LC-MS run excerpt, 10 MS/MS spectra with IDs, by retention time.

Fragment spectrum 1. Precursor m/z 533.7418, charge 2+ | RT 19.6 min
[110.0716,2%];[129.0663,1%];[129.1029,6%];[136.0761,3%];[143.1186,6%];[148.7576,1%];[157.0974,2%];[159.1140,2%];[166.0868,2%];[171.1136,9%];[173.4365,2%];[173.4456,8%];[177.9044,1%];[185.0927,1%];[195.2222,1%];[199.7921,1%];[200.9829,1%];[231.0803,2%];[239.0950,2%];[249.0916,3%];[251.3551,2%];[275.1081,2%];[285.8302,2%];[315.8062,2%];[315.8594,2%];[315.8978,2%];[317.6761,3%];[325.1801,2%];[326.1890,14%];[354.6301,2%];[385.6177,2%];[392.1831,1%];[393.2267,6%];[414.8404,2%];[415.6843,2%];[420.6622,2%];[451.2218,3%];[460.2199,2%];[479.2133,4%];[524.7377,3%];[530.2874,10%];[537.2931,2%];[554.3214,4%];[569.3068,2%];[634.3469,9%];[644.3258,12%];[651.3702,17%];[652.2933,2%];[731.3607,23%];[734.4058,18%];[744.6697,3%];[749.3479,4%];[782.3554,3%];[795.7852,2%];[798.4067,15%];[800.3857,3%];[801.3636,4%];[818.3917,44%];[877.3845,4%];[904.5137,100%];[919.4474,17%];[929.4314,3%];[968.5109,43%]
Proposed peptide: M(ox)TSSNHRAF
Conf.: near certain, 99%
Runners-up: none close
Formula: C43H67N15O15S
Protein's organism: Homo sapiens
Fragment ions: 110.0716 imm. H, 166.0868 y1, 185.0927 b2-CH4SO, 231.0803 b2-H2O, 249.0916 b2, 393.2267 y3, 415.6843 b7(2+), 451.2218 y8-H2O(2+), 460.2199 y8(2+), 524.7377 p-H2O(2+), 530.2874 y4, 644.3258 y5, 731.3607 y6, 800.3857 y7-H2O, 801.3636 y7-NH3, 818.3917 y7, 919.4474 y8

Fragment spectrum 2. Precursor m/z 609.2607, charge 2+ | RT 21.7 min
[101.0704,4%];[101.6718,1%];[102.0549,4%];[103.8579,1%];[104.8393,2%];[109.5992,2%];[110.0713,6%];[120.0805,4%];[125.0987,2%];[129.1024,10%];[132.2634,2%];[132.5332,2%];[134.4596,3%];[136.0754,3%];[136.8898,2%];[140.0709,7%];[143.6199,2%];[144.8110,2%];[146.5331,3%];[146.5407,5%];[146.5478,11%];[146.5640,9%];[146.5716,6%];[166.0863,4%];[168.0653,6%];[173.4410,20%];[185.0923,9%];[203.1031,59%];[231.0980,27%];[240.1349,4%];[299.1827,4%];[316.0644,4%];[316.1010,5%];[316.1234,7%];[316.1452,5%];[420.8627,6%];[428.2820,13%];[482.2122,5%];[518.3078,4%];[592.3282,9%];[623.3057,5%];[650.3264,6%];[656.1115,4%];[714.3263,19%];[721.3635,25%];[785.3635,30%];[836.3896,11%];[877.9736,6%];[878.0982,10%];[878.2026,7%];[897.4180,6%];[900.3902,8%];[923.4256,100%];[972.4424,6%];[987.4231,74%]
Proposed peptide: TESDAQRTM(ox)Y
Conf.: very likely, 90%
Runners-up: none close
Formula: C48H76N14O21S
Protein's organism: Homo sapiens
Fragment ions: 101.0704 imm. Q, 102.0549 imm. E, 136.0754 imm. Y, 203.1031 a2, 231.0980 b2, 650.3264 y5-CH4SO, 714.3263 y5, 721.3635 y6-CH4SO, 785.3635 y6, 836.3896 y7-CH4SO, 900.3902 y7, 923.4256 y8-CH4SO, 972.4424 b9-CH4SO, 987.4231 y8

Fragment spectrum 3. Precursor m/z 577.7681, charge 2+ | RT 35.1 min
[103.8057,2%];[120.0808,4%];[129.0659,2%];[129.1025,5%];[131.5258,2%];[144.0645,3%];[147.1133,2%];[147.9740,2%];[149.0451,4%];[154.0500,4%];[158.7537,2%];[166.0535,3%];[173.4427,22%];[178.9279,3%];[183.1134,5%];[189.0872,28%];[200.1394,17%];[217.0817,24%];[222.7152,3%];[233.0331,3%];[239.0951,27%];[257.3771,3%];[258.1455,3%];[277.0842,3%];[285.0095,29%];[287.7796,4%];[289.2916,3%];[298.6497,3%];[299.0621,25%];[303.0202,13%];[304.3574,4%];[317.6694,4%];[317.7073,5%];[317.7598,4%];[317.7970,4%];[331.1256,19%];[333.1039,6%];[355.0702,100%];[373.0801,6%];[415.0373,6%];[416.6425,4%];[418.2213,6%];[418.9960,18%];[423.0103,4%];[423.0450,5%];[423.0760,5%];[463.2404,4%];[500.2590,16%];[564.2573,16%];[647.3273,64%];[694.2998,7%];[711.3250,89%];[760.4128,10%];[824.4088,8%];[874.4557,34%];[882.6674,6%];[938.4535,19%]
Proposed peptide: SENIFNRQM(ox)
Conf.: near certain, 99%
Runners-up: none close
Formula: C47H75N15O17S
Protein's organism: Homo sapiens
Fragment ions: 120.0808 imm. F, 166.0535 y1, 189.0872 a2, 217.0817 b2, 277.0842 y2-NH3, 331.1256 b3, 418.2213 int FNR, 500.2590 y4-CH4SO, 564.2573 y4, 647.3273 y5-CH4SO, 694.2998 y5-NH3, 711.3250 y5, 760.4128 y6-CH4SO, 824.4088 y6, 874.4557 y7-CH4SO, 938.4535 y7

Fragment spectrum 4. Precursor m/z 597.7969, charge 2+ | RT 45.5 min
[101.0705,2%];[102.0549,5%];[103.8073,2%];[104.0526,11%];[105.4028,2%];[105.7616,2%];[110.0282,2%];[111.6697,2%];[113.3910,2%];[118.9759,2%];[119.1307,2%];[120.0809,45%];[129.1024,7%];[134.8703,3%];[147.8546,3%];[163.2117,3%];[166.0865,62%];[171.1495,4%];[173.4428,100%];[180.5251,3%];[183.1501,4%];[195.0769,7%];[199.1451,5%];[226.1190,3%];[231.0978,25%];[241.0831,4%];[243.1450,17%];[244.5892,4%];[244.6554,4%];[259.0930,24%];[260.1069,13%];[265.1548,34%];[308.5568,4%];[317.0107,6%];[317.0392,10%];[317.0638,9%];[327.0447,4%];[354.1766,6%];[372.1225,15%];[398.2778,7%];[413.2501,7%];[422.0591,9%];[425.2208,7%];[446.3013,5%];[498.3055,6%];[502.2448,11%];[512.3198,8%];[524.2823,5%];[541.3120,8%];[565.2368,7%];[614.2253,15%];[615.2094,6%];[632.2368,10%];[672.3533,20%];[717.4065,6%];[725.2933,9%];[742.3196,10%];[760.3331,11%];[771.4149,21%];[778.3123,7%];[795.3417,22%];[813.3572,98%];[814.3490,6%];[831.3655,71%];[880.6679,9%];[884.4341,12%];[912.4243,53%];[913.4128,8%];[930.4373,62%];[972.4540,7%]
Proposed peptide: EEMQNKAVVF
Conf.: near certain, 99%
Runners-up: none close
Formula: C52H83N13O17S
Protein's organism: Homo sapiens
Fragment ions: 101.0705 imm. Q, 102.0549 a1, 104.0526 imm. M, 120.0809 imm. F, 166.0865 y1, 171.1495 int VV-CO, 199.1451 int VV, 231.0978 a2, 241.0831 b2-H2O, 243.1450 int NK, 259.0930 b2, 260.1069 int MQ, 265.1548 y2, 372.1225 b3-H2O, 398.2778 int KAVV, 413.2501 int NKAV, 502.2448 int MQNK, 614.2253 b5-H2O, 615.2094 b5-NH3, 632.2368 b5, 742.3196 b6-H2O, 760.3331 b6, 813.3572 b7-H2O, 814.3490 b7-NH3, 831.3655 b7, 912.4243 b8-H2O, 913.4128 b8-NH3, 930.4373 b8

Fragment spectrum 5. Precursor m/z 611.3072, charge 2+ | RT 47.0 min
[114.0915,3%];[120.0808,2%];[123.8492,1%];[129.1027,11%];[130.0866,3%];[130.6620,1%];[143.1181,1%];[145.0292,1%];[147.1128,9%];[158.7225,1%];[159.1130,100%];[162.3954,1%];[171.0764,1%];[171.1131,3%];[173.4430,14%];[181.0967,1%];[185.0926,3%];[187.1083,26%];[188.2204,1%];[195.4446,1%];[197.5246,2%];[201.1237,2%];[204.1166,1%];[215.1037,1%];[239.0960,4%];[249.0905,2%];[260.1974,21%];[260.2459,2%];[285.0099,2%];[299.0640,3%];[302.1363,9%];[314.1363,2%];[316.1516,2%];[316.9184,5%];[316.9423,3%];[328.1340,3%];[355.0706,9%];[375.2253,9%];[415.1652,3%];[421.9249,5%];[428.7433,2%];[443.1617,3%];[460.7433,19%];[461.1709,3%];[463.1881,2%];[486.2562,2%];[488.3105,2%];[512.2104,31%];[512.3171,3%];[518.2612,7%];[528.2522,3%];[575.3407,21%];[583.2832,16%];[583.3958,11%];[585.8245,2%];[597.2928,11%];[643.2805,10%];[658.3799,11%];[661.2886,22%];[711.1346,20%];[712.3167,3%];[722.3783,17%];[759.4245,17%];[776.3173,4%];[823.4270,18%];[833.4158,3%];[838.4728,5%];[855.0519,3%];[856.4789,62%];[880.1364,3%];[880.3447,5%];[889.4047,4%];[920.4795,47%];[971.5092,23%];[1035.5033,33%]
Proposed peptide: SVDPTM(ox)SIDLK
Conf.: near certain, 99%
Runners-up: none close
Formula: C51H88N12O20S
Protein's organism: Homo sapiens
Fragment ions: 129.1027 y1-H2O, 130.0866 y1-NH3, 147.1128 y1, 159.1130 a2, 187.1083 b2, 201.1237 int SI, 215.1037 int VD, 249.0905 int TM(ox), 260.1974 y2, 302.1363 b3, 314.1363 int DPT, 316.1516 int SID, 375.2253 y3, 428.7433 y8-CH4SO(2+), 460.7433 y8(2+), 461.1709 int DPTM(ox), 463.1881 int M(ox)SID, 486.2562 y9-CH4SO(2+), 488.3105 y4, 518.2612 y9(2+), 575.3407 y5, 658.3799 y6-CH4SO, 661.2886 int PTM(ox)SID, 722.3783 y6, 759.4245 y7-CH4SO, 823.4270 y7, 856.4789 y8-CH4SO, 920.4795 y8, 971.5092 y9-CH4SO, 1035.5033 y9

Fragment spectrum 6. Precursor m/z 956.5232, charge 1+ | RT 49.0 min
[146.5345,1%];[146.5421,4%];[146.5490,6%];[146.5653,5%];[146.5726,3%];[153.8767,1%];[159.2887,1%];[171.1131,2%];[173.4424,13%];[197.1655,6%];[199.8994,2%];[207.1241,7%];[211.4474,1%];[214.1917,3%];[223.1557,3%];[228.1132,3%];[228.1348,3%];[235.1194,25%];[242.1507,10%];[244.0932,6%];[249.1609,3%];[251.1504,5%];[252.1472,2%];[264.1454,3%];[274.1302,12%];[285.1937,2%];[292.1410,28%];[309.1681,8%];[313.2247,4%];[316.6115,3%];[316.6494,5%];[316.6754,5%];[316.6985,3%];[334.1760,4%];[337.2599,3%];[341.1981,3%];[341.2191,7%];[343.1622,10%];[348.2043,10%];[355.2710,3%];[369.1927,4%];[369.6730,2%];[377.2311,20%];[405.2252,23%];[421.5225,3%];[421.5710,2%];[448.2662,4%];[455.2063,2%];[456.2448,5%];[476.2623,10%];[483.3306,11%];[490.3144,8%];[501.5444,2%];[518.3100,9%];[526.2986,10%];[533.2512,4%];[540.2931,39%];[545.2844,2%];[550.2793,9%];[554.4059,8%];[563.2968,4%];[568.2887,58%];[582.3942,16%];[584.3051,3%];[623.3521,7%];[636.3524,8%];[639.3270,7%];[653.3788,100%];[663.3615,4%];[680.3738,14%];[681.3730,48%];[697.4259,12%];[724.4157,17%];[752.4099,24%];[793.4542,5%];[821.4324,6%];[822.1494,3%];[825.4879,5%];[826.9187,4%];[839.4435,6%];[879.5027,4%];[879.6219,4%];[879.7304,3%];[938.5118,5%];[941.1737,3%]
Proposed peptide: YLGPHIASV
Conf.: near certain, 99%
Runners-up: none close
Formula: C45H69N11O12
Protein's organism: Homo sapiens
Fragment ions: 249.1609 a2, 292.1410 int GPH, 334.1760 b3, 348.2043 int PHI, 405.2252 int LGPH, 526.2986 y5, 540.2931 a5, 550.2793 b5-H2O, 568.2887 b5, 623.3521 y6, 653.3788 a6, 663.3615 b6-H2O, 680.3738 y7, 681.3730 b6, 724.4157 a7, 752.4099 b7, 793.4542 y8, 821.4324 b8-H2O, 839.4435 b8, 938.5118 p-H2O

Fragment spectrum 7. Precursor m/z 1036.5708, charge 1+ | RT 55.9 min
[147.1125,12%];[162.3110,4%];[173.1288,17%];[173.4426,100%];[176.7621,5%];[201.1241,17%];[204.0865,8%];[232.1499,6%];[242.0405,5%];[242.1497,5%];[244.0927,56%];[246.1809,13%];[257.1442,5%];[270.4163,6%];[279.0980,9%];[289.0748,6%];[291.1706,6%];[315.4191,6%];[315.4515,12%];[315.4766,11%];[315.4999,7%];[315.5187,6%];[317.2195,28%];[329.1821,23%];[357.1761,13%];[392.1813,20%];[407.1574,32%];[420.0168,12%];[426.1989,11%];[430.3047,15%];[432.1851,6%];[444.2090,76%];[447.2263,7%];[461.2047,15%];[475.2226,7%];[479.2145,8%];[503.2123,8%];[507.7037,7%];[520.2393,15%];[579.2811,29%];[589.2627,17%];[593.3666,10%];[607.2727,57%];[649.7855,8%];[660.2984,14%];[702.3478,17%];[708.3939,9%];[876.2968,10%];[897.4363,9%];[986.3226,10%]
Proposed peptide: SLQDYIAVK
Conf.: near certain, 99%
Runners-up: none close
Formula: C47H77N11O15
Protein's organism: Homo sapiens
Fragment ions: 147.1125 y1, 173.1288 a2, 201.1241 b2, 246.1809 y2, 317.2195 y3, 329.1821 b3, 357.1761 int LQD, 392.1813 int DYI, 407.1574 int QDY, 426.1989 b4-H2O, 430.3047 y4, 444.2090 b4, 520.2393 int LQDY, 579.2811 a5, 589.2627 b5-H2O, 593.3666 y5, 607.2727 b5, 702.3478 b6-H2O, 708.3939 y6

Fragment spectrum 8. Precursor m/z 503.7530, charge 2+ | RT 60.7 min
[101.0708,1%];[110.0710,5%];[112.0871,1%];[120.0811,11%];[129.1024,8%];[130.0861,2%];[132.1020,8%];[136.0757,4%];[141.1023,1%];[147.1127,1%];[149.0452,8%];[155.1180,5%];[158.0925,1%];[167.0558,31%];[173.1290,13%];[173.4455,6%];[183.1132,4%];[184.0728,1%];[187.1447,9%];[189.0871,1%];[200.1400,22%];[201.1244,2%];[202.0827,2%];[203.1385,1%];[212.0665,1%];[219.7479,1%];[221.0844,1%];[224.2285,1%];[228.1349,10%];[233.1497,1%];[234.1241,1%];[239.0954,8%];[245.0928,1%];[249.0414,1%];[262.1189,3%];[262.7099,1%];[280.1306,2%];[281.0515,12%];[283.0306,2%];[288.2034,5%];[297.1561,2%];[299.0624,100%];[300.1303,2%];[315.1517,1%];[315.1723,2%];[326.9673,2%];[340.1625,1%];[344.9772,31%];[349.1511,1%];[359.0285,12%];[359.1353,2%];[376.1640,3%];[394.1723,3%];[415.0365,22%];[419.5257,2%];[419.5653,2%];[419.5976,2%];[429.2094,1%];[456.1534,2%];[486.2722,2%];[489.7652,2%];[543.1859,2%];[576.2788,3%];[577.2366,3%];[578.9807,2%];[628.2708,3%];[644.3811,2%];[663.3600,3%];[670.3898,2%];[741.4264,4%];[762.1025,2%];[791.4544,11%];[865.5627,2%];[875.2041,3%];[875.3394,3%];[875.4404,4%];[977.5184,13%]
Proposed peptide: NISNFNNAL
Conf.: very likely, 90%
Runners-up: none close
Formula: C43H67N13O15
Protein's organism: Homo sapiens
Fragment ions: 120.0811 imm. F, 132.1020 y1, 200.1400 a2, 203.1385 y2, 228.1349 b2, 297.1561 b3-H2O, 429.2094 b4, 576.2788 b5

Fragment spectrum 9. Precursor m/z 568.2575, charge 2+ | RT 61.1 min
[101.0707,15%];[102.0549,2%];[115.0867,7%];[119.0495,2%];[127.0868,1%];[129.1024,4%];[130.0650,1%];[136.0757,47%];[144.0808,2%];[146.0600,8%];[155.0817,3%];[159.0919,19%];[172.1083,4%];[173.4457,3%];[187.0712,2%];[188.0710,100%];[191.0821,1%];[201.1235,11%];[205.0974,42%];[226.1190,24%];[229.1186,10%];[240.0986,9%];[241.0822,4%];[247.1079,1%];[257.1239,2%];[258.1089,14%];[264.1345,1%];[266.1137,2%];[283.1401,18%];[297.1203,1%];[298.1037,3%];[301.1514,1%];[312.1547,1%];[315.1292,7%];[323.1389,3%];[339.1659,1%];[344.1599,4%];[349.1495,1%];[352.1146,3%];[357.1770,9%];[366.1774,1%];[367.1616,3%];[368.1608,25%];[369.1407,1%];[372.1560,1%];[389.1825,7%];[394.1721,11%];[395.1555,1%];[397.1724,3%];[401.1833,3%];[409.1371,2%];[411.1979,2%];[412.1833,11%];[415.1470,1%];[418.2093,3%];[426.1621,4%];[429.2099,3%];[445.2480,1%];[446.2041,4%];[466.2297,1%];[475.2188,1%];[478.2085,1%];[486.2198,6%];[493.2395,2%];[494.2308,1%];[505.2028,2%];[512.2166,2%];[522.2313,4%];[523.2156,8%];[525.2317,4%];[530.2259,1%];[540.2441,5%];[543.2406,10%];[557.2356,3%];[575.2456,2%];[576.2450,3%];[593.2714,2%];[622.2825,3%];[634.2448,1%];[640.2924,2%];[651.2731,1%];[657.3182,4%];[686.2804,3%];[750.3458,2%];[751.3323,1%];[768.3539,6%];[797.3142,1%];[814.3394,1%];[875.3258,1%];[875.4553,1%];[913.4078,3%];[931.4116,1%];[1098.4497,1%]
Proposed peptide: VEQEGPQYW
Conf.: near certain, 99%
Runners-up: none close
Formula: C52H70N12O17
Protein's organism: Homo sapiens
Fragment ions: 101.0707 imm. Q, 102.0549 imm. E, 136.0757 imm. Y, 159.0919 imm. W, 201.1235 a2, 205.0974 y1, 229.1186 b2, 283.1401 int GPQ, 297.1203 int QEG-H2O, 315.1292 int QEG, 339.1659 b3-H2O, 357.1770 b3, 368.1608 y2, 389.1825 int PQY, 412.1833 int QEGP, 446.2041 int GPQY, 478.2085 y3-H2O, 486.2198 b4, 525.2317 b5-H2O, 543.2406 b5, 576.2450 y4-NH3, 593.2714 y4, 622.2825 b6-H2O, 640.2924 b6, 750.3458 b7-H2O, 751.3323 b7-NH3, 768.3539 b7, 913.4078 b8-H2O, 931.4116 b8

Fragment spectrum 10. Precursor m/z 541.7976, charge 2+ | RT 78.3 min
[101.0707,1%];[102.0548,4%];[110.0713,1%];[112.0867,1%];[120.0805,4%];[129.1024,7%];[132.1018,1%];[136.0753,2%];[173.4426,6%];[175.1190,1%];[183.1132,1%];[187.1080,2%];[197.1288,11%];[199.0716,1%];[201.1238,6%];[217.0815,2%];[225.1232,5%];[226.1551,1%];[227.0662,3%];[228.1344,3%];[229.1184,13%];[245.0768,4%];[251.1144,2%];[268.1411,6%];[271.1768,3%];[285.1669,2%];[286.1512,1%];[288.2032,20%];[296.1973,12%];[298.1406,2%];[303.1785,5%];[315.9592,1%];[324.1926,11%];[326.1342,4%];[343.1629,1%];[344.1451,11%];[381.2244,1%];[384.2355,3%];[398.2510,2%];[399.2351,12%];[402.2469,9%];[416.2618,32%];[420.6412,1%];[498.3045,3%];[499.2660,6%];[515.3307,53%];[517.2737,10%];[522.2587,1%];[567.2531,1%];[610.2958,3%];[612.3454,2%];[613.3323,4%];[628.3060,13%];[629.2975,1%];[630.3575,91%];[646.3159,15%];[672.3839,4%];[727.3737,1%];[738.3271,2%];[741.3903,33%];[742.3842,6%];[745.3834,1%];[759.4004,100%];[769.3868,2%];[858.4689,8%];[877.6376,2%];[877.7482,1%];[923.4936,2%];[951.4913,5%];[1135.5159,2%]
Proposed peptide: (pyro)-QLVEDVQRL
Conf.: near certain, 99%
Runners-up: none close
Formula: C47H79N13O16
Protein's organism: Homo sapiens
Fragment ions: 101.0707 imm. Q, 102.0548 imm. E, 112.0867 imm. R-NH3, 132.1018 y1, 197.1288 a2, 201.1238 int VE-CO, 217.0815 int ED-CO, 225.1232 b2, 227.0662 int ED-H2O, 228.1344 int VQ, 229.1184 int VE, 245.0768 int ED, 271.1768 y2-NH3, 285.1669 int QR, 288.2032 y2, 296.1973 a3, 324.1926 b3, 326.1342 int VED-H2O, 343.1629 int DVQ, 344.1451 int VED, 384.2355 int VQR, 398.2510 y3-H2O, 399.2351 y3-NH3, 416.2618 y3, 498.3045 y4-NH3, 499.2660 int DVQR, 515.3307 y4, 612.3454 y5-H2O, 613.3323 y5-NH3, 630.3575 y5, 741.3903 y6-H2O, 759.4004 y6, 858.4689 y7, 923.4936 a8, 951.4913 b8

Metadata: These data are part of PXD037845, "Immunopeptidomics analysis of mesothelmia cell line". Organism of origin: Homo sapiens. Digestion: none; peptides measured without protease treatment. Recorded on Orbitrap Fusion.